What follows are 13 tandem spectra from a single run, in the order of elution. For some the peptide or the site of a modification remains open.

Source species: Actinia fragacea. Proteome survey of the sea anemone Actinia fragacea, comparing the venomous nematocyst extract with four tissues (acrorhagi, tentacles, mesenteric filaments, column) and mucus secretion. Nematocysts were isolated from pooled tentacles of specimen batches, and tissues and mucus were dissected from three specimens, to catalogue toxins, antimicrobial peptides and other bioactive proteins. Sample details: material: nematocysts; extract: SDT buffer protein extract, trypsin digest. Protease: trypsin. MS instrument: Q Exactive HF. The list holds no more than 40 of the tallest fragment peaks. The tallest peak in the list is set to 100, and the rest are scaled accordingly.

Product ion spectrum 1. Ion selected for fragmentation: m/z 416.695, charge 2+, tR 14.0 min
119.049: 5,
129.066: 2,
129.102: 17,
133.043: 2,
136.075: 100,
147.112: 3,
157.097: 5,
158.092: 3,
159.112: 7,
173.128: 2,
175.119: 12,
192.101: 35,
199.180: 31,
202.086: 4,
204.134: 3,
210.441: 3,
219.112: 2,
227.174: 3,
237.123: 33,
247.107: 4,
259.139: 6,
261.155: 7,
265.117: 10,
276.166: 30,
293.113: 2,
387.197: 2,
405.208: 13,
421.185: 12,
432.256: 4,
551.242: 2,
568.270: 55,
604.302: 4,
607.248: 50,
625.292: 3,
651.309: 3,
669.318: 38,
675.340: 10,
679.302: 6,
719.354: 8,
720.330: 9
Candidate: none found

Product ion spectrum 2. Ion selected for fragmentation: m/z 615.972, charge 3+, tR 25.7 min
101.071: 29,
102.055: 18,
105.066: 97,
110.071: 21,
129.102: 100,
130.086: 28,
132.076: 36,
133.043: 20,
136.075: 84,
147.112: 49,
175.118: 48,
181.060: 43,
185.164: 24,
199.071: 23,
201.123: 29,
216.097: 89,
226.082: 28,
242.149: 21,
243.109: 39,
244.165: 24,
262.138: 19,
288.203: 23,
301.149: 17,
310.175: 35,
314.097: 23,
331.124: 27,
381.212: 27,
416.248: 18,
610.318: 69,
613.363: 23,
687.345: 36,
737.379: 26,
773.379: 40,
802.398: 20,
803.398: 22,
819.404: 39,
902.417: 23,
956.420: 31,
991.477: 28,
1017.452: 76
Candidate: NQMVDTEGEKTPLQQK
Probability: 0.90
Close rivals: none found
Assignments: 129.102 [y(1)-H2O]; 147.112 [y(1)]; 243.109 [b(2)]; 687.345 [y(12)++]; 101.071 [imm. Q]; 130.086 [y(1)-NH3]; 226.082 [b(2)-NH3]; 613.363 [y(5)]; 802.398 [y(14)++]; 102.055 [imm. E]

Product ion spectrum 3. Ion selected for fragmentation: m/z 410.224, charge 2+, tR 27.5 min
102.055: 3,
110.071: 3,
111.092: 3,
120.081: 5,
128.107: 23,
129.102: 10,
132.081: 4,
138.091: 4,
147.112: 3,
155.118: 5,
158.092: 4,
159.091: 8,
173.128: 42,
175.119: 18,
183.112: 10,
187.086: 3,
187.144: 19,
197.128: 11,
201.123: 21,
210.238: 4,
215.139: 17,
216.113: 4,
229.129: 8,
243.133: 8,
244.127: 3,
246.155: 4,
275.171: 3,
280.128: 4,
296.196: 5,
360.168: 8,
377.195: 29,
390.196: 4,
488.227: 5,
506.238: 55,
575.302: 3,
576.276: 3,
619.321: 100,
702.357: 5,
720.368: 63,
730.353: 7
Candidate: VTLEMAR
Probability: 0.99
Close rivals: none found
Assignments: 619.321 [y(5)]; 720.368 [y(6)]; 506.238 [y(4)]; 173.128 [a(2)]; 377.195 [y(3)]; 201.123 [b(2)]; 187.144 [int TL-CO]; 175.119 [y(1)]; 215.139 [int TL]; 197.128 [int TL-H2O]; 183.112 [b(2)-H2O]; 243.133 [int LE]; 360.168 [y(3)-NH3]; 229.129 [y(2)-NH3]; 296.196 [b(3)-H2O]; 702.357 [y(6)-H2O]; 488.227 [y(4)-H2O]; 246.155 [y(2)]; 158.092 [y(1)-NH3]; 102.055 [imm. E]

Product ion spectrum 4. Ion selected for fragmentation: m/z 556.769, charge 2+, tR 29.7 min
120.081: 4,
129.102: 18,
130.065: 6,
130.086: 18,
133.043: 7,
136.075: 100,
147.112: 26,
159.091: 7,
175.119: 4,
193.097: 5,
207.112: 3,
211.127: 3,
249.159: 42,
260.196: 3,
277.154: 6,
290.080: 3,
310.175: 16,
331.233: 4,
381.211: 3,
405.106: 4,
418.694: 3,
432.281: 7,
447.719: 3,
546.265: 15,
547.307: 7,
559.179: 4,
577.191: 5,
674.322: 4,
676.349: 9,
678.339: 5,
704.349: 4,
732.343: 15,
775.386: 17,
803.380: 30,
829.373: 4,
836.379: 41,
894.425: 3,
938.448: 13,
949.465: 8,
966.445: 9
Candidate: YLC[Carbamidomethyl]EDTALK
Probability: 0.98
Close rivals: none found
Assignments: 136.075 [imm. Y]; 249.159 [a(2)]; 836.379 [y(7)]; 147.112 [y(1)]; 130.086 [y(1)-NH3]; 129.102 [y(1)-H2O]; 676.349 [y(6)]; 949.465 [y(8)]; 547.307 [y(5)]; 133.043 [imm. C(cam)]; 432.281 [y(4)]; 277.154 [b(2)]; 331.233 [y(3)]; 405.106 [int C[Carbamidomethyl]ED]; 418.694 [y(7)++]; 260.196 [y(2)]; 290.080 [int C[Carbamidomethyl]E]

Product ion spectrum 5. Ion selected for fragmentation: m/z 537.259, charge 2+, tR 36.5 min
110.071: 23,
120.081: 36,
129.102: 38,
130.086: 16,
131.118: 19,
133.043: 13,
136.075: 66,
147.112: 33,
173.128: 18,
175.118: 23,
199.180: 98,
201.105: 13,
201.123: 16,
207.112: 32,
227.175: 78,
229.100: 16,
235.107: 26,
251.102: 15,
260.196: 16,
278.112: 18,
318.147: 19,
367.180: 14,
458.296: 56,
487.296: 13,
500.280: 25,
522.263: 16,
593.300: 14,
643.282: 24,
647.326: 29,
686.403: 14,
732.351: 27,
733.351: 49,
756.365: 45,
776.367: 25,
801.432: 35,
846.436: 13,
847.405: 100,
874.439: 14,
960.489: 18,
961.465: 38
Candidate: YAAAHELPMA
Probability: 0.45
Close rivals: none found
Assignments: 136.075 [imm. Y]; 756.365 [b(7)]; 207.112 [a(2)]; 235.107 [b(2)]; 643.282 [b(6)]; 110.071 [imm. H]; 318.147 [y(3)]

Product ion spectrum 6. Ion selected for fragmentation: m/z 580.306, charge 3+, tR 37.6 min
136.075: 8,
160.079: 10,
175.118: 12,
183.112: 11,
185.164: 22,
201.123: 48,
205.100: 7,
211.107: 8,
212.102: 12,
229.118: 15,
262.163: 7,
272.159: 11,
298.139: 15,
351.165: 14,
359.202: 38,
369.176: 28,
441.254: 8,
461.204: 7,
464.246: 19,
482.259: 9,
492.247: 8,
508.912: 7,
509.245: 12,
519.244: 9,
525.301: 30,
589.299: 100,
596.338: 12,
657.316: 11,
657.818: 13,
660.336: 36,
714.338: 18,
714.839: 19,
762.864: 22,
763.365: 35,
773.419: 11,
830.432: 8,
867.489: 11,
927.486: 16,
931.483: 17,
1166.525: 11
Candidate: none found

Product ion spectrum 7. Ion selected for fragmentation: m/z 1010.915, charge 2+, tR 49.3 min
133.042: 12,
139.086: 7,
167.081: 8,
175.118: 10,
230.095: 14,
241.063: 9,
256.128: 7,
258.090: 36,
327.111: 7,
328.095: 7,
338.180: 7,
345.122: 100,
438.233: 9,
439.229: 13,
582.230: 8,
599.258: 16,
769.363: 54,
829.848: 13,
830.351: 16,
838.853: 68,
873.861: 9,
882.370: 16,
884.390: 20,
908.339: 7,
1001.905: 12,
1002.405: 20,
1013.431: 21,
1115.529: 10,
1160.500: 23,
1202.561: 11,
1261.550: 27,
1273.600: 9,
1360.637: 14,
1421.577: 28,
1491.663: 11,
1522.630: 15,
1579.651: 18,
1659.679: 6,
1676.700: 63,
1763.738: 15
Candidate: unidentified

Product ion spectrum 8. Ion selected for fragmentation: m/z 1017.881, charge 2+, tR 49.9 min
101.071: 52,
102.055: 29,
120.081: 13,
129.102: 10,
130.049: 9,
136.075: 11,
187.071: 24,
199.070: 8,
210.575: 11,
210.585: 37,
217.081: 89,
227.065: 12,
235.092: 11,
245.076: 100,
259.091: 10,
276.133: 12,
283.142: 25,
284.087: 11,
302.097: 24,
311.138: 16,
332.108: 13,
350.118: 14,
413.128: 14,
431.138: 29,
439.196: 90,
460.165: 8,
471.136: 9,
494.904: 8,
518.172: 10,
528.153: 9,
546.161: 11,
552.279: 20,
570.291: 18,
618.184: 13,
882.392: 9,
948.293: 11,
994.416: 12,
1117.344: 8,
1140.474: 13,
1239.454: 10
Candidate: YFQISNEEEDDEGEDES
Probability: 0.90
Close rivals: none found
Assignments: 245.076 [int ED]; 439.196 [b(3)]; 217.081 [y(2)-H2O]; 101.071 [imm. Q]; 431.138 [int DEGE]; 102.055 [imm. E]; 283.142 [a(2)]; 187.071 [int EG]; 302.097 [int DEG]; 552.279 [b(4)]; 311.138 [b(2)]; 350.118 [y(3)]; 120.081 [imm. F]; 332.108 [y(3)-H2O]; 1140.474 [b(9)]; 227.065 [int ED-H2O]; 994.416 [b(8)-NH3]; 276.133 [int FQ]; 136.075 [imm. Y]; 284.087 [int DEG-H2O]; 235.092 [y(2)]; 518.172 [y(5)-H2O]; 259.091 [int EE]; 882.392 [b(7)]; 460.165 [int SNEE]

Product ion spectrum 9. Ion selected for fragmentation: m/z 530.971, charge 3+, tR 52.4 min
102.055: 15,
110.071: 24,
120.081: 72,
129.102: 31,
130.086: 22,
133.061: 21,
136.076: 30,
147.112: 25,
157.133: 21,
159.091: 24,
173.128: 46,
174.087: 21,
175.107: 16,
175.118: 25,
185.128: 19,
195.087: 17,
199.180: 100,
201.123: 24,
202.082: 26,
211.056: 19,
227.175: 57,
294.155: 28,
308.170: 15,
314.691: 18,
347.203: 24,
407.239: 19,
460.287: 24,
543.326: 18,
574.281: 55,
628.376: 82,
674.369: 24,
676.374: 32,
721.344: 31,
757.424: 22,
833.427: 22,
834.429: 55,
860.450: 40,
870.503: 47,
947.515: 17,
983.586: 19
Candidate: unknown

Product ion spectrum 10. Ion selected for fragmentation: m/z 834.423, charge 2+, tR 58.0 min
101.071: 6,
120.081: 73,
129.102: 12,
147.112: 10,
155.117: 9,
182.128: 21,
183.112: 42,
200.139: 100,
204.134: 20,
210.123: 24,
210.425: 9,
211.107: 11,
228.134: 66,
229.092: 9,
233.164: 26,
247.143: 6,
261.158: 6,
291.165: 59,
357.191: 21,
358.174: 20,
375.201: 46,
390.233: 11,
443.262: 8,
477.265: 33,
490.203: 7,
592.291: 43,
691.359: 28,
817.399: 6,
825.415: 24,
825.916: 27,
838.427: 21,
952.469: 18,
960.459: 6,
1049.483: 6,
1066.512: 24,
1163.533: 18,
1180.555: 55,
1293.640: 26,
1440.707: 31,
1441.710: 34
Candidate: unassigned

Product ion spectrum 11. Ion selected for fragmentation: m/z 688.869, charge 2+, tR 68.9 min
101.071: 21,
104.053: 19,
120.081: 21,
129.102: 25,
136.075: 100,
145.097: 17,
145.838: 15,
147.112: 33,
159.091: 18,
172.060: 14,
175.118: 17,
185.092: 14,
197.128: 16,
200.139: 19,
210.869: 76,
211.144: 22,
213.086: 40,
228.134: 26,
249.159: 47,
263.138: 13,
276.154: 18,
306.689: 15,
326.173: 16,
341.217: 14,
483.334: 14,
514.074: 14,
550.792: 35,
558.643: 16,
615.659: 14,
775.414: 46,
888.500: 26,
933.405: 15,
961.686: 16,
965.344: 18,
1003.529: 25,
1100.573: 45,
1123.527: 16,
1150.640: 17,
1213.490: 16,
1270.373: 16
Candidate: LYPDIGTILDEK
Probability: 0.95
Close rivals: none found
Assignments: 136.075 [imm. Y]; 249.159 [a(2)]; 775.414 [y(7)]; 1100.573 [y(10)]; 550.792 [y(10)++]; 147.112 [y(1)]; 888.500 [y(8)]; 1003.529 [y(9)]; 129.102 [y(1)-H2O]; 276.154 [y(2)]

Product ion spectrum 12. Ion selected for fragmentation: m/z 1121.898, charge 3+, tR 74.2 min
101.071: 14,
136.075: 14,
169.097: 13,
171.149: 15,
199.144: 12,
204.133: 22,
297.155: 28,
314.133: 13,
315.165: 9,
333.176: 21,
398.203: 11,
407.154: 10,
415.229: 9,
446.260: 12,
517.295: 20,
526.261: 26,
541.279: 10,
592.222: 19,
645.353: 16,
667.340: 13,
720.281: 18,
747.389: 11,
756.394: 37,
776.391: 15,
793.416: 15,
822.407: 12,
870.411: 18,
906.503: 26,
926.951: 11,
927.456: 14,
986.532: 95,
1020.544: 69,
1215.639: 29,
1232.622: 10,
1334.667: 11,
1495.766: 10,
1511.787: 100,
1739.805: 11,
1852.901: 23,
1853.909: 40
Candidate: not identified

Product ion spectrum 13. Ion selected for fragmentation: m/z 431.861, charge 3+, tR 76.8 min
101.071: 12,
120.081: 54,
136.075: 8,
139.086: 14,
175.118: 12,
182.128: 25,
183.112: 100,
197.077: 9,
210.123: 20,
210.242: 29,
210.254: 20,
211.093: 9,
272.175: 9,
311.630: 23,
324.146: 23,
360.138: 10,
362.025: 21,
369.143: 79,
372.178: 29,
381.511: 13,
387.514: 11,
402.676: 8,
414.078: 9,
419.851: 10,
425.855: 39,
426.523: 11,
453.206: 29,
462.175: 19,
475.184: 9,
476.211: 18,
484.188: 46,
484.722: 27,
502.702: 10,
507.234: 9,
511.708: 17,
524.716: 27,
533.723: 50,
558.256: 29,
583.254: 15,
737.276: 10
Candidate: not identified